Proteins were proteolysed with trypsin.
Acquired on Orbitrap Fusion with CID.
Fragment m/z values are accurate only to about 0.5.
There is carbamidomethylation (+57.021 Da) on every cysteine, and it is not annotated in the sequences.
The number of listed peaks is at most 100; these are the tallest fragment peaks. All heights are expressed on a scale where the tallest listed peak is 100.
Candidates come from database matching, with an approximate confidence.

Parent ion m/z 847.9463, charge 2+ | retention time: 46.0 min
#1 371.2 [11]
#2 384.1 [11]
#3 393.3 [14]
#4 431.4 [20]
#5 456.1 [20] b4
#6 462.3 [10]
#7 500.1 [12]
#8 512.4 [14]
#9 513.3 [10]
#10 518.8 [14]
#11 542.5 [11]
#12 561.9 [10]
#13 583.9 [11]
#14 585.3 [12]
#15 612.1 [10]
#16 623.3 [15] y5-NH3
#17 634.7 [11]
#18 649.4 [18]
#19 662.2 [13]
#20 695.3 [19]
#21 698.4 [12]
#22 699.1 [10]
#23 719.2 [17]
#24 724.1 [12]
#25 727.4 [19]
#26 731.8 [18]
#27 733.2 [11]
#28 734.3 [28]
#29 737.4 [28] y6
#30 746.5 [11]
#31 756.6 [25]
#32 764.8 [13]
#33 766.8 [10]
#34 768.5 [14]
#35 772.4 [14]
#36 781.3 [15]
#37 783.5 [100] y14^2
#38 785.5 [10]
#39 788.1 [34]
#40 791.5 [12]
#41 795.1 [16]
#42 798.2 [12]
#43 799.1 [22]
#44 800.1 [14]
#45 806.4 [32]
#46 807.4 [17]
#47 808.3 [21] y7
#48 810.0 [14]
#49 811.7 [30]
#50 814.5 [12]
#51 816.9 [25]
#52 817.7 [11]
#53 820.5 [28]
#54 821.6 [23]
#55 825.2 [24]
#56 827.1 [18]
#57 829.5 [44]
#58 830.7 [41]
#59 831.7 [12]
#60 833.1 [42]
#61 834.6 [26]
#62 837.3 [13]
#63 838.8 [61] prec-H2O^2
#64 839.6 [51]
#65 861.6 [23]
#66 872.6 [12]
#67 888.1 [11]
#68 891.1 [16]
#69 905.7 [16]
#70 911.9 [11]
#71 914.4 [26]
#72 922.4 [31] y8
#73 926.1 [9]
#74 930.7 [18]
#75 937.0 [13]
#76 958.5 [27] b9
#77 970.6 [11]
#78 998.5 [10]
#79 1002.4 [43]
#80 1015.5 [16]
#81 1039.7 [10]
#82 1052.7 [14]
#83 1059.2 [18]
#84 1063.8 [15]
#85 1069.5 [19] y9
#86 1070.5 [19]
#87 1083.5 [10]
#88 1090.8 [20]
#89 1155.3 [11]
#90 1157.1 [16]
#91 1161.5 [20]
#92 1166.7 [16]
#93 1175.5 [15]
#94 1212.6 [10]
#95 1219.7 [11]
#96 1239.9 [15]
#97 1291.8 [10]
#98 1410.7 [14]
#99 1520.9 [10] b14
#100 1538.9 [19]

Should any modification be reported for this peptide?
None to report.

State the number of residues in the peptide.
It has 15 residues.

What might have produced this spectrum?
ERGIAVFNAPYSNTR
Assignment confidence: 0.98

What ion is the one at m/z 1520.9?
The identity of the m/z 1520.9 peak is b14: the first 14 residues (ERGIAVFNAPYSNT), charge 1+.